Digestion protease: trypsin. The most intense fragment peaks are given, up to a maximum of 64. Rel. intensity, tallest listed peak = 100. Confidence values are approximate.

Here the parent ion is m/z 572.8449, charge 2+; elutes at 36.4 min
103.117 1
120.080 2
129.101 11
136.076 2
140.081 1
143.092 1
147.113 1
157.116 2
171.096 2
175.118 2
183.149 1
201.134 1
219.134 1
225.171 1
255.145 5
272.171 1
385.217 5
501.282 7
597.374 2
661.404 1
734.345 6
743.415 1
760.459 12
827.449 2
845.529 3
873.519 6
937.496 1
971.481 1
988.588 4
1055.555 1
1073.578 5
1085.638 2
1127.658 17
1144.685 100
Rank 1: RIDVLYLPR (confidence 0.99)
Modifications: none
Elemental formula: C53H89N15O13
Precursor mass error: -1.0 ppm
Precursor neutral mass: 1143.675 Da
Annotation:
ion	m/z
imm. Y	136.08
y1	175.12
y2-NH3	255.15
y2	272.17
b3	385.22
b5	597.37
y5	661.40
b6-NH3	743.42
y6	760.46
a7	845.53
b7	873.52
y8	988.59
p	1144.69